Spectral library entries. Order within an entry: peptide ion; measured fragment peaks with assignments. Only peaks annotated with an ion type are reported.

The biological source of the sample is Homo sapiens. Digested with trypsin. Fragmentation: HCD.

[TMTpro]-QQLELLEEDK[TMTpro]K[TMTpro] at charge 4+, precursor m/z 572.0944
[215.138,12] "internal LE-CO"
[243.133,19] "internal LE"
[305.215,21] "whole tag"
[405.279,5] "a1"
[433.275,47] "b1"
[442.316,18] "y2²⁺"
[451.321,30] "y1"
[499.829,21] "y3²⁺"
[561.332,100] "b2"
[564.350,34] "y4²⁺"
[619.867,10] "y5-H2O²⁺"
[628.872,51] "y5²⁺"
[674.416,33] "b3"
[685.414,31] "y6²⁺"
[741.955,13] "y7²⁺"
[775.463,8] "a4"
[786.431,5] "b4-NH3"
[803.458,99] "b4"
[916.543,26] "b5"
Confidence: 99%

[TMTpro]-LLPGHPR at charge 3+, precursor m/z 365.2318
[110.071,50] "H immonium"
[112.087,3] "R-NH3 immonium"
[155.081,4] "internal PG"
[158.092,2] "y1-NH3"
[167.092,2] "internal GH-CO"
[175.119,16] "y1"
[195.087,6] "internal GH"
[205.119,11] "y3²⁺"
[233.629,3] "y4²⁺"
[235.118,2] "internal HP"
[254.161,2] "y2-H2O"
[255.145,18] "y2-NH3"
[272.171,38] "y2"
[282.156,19] "y5²⁺"
[292.140,15] "internal PGH"
[305.215,27] "whole tag"
[389.193,1] "internal PGHP"
[390.304,34] "a1"
[392.203,3] "y3-NH3"
[409.230,9] "y3"
[418.299,100] "b1"
[449.224,2] "y4-NH3"
[466.251,41] "y4"
[503.388,4] "a2"
[531.382,23] "b2"
[546.276,6] "y5-NH3"
[563.303,65] "y5"
[676.387,3] "y6"
[685.456,4] "b4"
Confidence: 99%